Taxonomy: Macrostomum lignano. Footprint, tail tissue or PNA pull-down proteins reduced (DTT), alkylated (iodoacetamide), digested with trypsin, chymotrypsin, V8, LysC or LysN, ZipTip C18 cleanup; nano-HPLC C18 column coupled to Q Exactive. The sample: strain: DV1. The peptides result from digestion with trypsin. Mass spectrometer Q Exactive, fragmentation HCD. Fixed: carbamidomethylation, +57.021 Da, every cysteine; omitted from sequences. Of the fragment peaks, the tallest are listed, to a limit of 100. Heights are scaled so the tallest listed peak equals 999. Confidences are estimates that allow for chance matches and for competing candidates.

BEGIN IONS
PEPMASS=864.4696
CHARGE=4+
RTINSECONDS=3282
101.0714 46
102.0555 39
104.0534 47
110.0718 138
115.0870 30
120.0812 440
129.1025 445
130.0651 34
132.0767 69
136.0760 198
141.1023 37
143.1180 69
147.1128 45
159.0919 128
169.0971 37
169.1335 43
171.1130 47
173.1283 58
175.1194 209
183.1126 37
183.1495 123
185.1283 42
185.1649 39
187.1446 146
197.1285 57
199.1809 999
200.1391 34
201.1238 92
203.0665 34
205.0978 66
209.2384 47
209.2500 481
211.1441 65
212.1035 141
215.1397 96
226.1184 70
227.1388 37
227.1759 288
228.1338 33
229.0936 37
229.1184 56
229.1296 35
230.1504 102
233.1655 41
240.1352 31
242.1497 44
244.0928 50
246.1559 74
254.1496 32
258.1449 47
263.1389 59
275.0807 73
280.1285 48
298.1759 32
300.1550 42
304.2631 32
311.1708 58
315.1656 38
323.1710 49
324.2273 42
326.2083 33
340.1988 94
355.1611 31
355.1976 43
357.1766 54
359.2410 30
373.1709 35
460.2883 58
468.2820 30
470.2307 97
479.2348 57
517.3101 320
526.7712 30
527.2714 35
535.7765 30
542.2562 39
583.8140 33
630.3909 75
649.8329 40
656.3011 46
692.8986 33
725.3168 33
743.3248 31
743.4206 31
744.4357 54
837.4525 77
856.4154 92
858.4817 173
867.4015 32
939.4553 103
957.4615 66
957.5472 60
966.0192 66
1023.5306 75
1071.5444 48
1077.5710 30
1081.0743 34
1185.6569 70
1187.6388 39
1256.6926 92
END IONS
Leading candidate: IIPNKSDNSLTIIDSGIGMTKADLVNNLGTIAR (confident)
Mods: none; Elemental formula: C148H256N42O50S; Monoisotopic mass: 3453.8501 Da; Explained intensity: 39%; Bonds covered: 18 of 32; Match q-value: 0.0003; Measured neutral mass: 3453.849 Da
Assignments: {"104.0534": "immonium M", "175.1194": "y_1", "199.1809": "a_2", "227.1759": "b_2", "228.1338": "GIG internal", "229.1296": "y_2-NH3", "240.1352": "SGI-H2O internal", "246.1559": "y_2", "258.1449": "SGI internal", "300.1550": "ADL internal", "315.1656": "NSL internal", "324.2273": "b_3", "340.1988": "PNK internal", "359.2410": "y_3", "373.1709": "IDSG internal", "460.2883": "y_4", "517.3101": "y_5", "542.2562": "PNKSD internal", "583.8140": "b_11-NH3^2", "630.3909": "y_6", "656.3011": "PNKSDN internal", "692.8986": "y_13^2", "743.4206": "y_14^2", "744.4357": "y_7", "837.4525": "y_16^2", "858.4817": "y_8", "957.5472": "y_9", "966.0192": "y_19^2", "1023.5306": "y_20^2", "1185.6569": "y_11", "1256.6926": "y_12"}